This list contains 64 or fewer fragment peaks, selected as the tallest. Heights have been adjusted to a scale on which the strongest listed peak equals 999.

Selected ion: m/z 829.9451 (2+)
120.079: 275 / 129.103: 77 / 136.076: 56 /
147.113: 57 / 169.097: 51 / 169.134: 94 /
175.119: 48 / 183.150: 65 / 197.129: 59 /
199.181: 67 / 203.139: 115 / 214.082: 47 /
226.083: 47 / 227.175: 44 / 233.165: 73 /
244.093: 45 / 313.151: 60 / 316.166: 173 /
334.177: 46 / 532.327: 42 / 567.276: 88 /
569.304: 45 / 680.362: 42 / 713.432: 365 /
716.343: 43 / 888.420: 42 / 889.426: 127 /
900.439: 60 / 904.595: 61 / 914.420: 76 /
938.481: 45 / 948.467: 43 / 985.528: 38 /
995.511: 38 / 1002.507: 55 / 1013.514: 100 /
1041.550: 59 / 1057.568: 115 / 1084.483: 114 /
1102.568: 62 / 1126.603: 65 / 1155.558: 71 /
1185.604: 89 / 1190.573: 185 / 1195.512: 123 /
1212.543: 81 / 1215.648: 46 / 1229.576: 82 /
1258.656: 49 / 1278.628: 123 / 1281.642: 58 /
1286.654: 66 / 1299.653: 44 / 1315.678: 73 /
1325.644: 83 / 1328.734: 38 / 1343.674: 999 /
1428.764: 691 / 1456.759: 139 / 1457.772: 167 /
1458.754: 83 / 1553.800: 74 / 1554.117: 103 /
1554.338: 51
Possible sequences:
  GSSVLLRPAC[Carbamidomethyl]SGTGIIA - high
Mass error: -3.9 ppm; Matched intensity: 45%; Bonds covered: 9 of 16; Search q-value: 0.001
Peak assignments:
120.079: 275 = unknown / 129.103: 77 = unknown / 136.076: 56 = unknown /
147.113: 57 = unknown / 169.097: 51 = unknown / 169.134: 94 = unknown /
175.119: 48 = unknown / 183.150: 65 = unknown / 197.129: 59 = unknown /
199.181: 67 = unknown / 203.139: 115 = y2 / 214.082: 47 = b3-H2O /
226.083: 47 = unknown / 227.175: 44 = unknown / 233.165: 73 = unknown /
244.093: 45 = unknown / 313.151: 60 = b4-H2O / 316.166: 173 = unknown /
334.177: 46 = unknown / 532.327: 42 = unknown / 567.276: 88 = unknown /
569.304: 45 = unknown / 680.362: 42 = unknown / 713.432: 365 = b7 /
716.343: 43 = unknown / 888.420: 42 = unknown / 889.426: 127 = unknown /
900.439: 60 = unknown / 904.595: 61 = unknown / 914.420: 76 = unknown /
938.481: 45 = unknown / 948.467: 43 = unknown / 985.528: 38 = unknown /
995.511: 38 = unknown / 1002.507: 55 = unknown / 1013.514: 100 = unknown /
1041.550: 59 = b10 / 1057.568: 115 = unknown / 1084.483: 114 = unknown /
1102.568: 62 = y11 / 1126.603: 65 = unknown / 1155.558: 71 = unknown /
1185.604: 89 = b12 / 1190.573: 185 = unknown / 1195.512: 123 = unknown /
1212.543: 81 = unknown / 1215.648: 46 = y12 / 1229.576: 82 = unknown /
1258.656: 49 = a13 / 1278.628: 123 = unknown / 1281.642: 58 = unknown /
1286.654: 66 = b13 / 1299.653: 44 = unknown / 1315.678: 73 = a14 /
1325.644: 83 = unknown / 1328.734: 38 = y13 / 1343.674: 999 = b14 /
1428.764: 691 = a15 / 1456.759: 139 = b15 / 1457.772: 167 = b15 13C /
1458.754: 83 = unknown / 1553.800: 74 = unknown / 1554.117: 103 = unknown /
1554.338: 51 = unknown

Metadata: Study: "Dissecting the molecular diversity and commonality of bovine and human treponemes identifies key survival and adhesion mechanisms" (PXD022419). The sample: organism: Treponema phagedenis; material: cell pellet. The proteins were cleaved with trypsin. Tandem mass spectra were obtained on Q Exactive.